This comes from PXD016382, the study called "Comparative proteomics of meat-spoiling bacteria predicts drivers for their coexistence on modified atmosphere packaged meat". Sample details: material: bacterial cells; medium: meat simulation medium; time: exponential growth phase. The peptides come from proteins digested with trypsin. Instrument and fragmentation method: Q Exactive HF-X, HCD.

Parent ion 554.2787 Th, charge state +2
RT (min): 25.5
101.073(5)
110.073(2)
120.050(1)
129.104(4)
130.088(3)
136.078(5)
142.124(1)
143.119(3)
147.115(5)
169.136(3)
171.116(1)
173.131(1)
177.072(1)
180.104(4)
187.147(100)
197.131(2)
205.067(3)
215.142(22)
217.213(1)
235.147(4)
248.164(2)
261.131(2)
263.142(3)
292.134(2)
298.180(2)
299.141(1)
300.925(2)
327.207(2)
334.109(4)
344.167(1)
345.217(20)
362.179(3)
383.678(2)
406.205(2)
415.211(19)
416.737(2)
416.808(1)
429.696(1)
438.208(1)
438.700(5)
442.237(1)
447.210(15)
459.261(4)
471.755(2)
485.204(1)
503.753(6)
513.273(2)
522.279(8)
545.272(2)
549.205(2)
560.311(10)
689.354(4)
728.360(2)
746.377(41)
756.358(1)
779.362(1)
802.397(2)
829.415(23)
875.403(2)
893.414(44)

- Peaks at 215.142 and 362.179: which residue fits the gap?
  The residue mass of methionine (M) with oxidation is 147.035, which matches the gap of 147.037.

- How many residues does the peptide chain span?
  Length: 10 residues.

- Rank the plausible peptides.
  TLM(ox)GETNPTK
P(correct): 99%

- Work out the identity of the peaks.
  147.12 = y1, 248.16 = y2, 345.22 = y3, 459.26 = y4, 560.31 = y5, 689.35 = y6, 746.38 = y7, 893.41 = y8, 447.21 = y8^2, 503.75 = y9^2, 215.14 = b2, 362.18 = b3, 129.10 = y1-18, 130.09 = y1-17, 327.21 = y3-18, 442.24 = y4-17, 728.36 = y7-18, 829.42 = y8-64, 875.40 = y8-18, 415.21 = y8-64^2, 438.21 = y8-18^2, 438.70 = y8-17^2, 471.76 = y9-64^2, 197.13 = b2-18, 298.18 = b3-64, 344.17 = b3-18, 187.15 = a2, 522.28 = p-64^2, 545.27 = p-18^2, 177.07 = int. M(ox)G-28, 205.07 = int. M(ox)G, 261.13 = int. LM(ox), 334.11 = int. M(ox)GE

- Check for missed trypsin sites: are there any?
  It has none.

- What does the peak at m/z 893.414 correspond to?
  m/z 893.414 is identified as y8, representing the last 8 residues (MGETNPTK), charge 1+.

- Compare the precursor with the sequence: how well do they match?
  Calculation gives m/z 554.2712, hence an error of +13.6 ppm.

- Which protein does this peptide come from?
  Nucleoside diphosphate kinase (ndk, A0AB35FY35, Leuconostoc gelidum), residues 87 to 96; the same sequence is also encoded elsewhere (other genes: 2).